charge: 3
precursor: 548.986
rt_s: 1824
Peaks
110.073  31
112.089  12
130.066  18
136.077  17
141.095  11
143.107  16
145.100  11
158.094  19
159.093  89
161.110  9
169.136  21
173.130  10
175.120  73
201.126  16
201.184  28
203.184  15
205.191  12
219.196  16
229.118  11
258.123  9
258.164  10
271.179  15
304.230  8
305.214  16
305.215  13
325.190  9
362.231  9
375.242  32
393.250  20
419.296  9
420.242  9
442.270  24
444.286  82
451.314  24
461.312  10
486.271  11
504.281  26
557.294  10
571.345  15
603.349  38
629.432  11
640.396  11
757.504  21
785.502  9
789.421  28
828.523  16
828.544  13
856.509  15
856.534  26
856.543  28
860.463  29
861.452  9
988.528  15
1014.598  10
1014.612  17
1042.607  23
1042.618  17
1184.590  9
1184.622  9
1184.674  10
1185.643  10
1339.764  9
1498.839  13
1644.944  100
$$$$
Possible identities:
1) [iTRAQ8plex]-RPVQAWVESLR (very high, 99%)
PTMs: an iTRAQ 8-plex tag on the N-terminus; Formula: C67[13C]7H121N22[15N]O19; Theoretical neutral mass: 1643.9414 Da; Bonds covered: 8 of 10; Protein match: Large ribosomal subunit protein uL4m (MRPL4, A0ABI7Z8E4)
Fragment matches:
175.120: y1
375.242: y3
504.281: y4
603.349: y5
789.421: y6
860.463: y7
988.528: y8
1184.622: y10
461.312: b1
785.502: b4
393.250: b4^2
856.534: b5
1042.607: b6
571.345: b7^2
158.094: y1-NH3
271.179: y2-NH3
486.271: y4-H2O
640.396: b3-NH3
1339.764: b9-H2O
629.432: a3
757.504: a4
828.544: a5
1014.612: a6
1644.944: parent
173.130: int. SL-CO
201.126: int. SL
229.118: int. VE
258.123: int. AW
325.190: int. PVQ
159.093: immonium W
305.214: intact tag

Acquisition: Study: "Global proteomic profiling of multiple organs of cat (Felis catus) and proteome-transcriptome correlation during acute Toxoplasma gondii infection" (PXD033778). Species of origin: Felis catus. Conditions of this sample: time: 7 days post-infection. Proteins were proteolysed with trypsin. The peptides were measured on TripleTOF 5600.